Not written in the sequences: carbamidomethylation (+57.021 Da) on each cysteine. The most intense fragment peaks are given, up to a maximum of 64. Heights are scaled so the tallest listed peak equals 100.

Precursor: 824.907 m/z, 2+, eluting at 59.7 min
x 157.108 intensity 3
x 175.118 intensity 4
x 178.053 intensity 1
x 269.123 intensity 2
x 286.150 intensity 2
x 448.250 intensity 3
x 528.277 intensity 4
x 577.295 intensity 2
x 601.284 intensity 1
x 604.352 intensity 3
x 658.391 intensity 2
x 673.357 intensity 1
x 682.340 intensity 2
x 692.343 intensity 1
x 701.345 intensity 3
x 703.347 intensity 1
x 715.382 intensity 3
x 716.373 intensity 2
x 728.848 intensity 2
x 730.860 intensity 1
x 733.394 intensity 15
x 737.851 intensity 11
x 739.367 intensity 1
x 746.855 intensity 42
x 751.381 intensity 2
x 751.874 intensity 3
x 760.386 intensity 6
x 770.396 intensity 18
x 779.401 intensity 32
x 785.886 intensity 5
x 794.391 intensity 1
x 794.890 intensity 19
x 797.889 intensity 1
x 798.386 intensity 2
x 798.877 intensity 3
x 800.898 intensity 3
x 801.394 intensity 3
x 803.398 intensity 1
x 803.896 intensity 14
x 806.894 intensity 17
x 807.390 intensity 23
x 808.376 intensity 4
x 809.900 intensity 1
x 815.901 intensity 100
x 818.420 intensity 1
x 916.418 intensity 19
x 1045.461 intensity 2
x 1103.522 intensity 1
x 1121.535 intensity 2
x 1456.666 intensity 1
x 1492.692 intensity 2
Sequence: ERLELCDERVSSR
Probability: 99%
Runners-up: none close
Monoisotopic mass: 1647.7999 Da
Share of listed intensity explained: 49%
Backbone bonds with an ion: 8 of 12
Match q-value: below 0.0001
From protein: Cytochrome b-c1 complex subunit 6, mitochondrial (UQCRH, P07919)
Taxon: Homo sapiens
Stretches of unproven order: L3-E4, L5-C6, V10-S12
Annotation: 815.901 = prec-H2O++, 916.418 = b7, 733.394 = y6, 737.851 = b12++, 760.386 = y12++, 528.277 = b4, 175.118 = y1, 801.394 = b6, 715.382 = y6-H2O, 604.352 = y5, 157.108 = y1-H2O, 751.874 = y12-NH3++, 448.250 = y4, 751.381 = y12-H2O++, 716.373 = y6-NH3, 1045.461 = b8, 1121.535 = y9, 286.150 = b2, 269.123 = b2-NH3, 682.340 = y11++, 728.848 = b12-H2O++, 601.284 = b9++, 1103.522 = y9-H2O

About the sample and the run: The study's record names Homo sapiens and Mus musculus. Peptides were generated by digestion with trypsin. The experiment used Q Exactive as its mass spectrometer.